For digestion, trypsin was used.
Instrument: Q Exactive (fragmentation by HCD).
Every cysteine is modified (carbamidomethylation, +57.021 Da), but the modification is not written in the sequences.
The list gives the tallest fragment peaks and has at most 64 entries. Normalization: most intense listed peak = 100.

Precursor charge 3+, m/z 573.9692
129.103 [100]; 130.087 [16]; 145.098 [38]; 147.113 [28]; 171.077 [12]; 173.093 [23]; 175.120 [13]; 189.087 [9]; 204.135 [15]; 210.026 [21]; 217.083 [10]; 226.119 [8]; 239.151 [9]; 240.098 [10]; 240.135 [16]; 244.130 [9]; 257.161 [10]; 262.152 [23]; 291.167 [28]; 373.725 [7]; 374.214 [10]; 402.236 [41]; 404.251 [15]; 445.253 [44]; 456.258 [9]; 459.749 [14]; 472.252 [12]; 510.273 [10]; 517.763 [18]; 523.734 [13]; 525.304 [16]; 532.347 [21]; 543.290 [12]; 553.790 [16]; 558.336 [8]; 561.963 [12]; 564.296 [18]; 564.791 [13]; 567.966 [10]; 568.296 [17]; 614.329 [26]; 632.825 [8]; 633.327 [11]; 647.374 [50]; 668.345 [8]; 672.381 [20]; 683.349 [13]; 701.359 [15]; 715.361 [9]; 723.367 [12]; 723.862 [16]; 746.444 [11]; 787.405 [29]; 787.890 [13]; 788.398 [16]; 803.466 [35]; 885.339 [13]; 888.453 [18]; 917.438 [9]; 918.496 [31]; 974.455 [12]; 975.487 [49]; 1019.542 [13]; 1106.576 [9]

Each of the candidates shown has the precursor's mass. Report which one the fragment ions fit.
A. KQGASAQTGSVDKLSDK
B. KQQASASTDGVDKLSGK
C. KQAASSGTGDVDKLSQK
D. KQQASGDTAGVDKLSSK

Answer: B
b and y ions matched: 6 for A, 26 for B, 5 for C and 7 for D.

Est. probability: 99%
What each peak is: 129.103 y1-H2O, 130.087 y1-NH3, 147.113 y1, 171.077 internal-ST-H2O, 189.087 internal-ST, 204.135 y2, 217.083 internal-TD, 239.151 b2-H2O, 240.135 b2-NH3, 244.130 internal-DK, 257.161 b2, 291.167 y3, 373.725 y7^2, 402.236 y8^2, 404.251 y4, 456.258 b4, 459.749 y9^2, 510.273 y10^2, 532.347 y5, 543.290 b5, 553.790 y11^2, 567.966 precursor-H2O^3, 568.296 precursor-NH3^3, 614.329 b6, 632.825 y13^2, 633.327 y13^2 iso1, 647.374 y6, 668.345 y14^2, 683.349 b7-H2O, 701.359 b7, 723.367 y15-H2O^2, 723.862 y15-NH3^2, 746.444 y7, 787.405 b16^2, 787.890 y16-NH3^2, 788.398 y16-NH3^2 iso1, 803.466 y8, 917.438 b9, 918.496 y9, 974.455 b10, 1019.542 y10, 1106.576 y11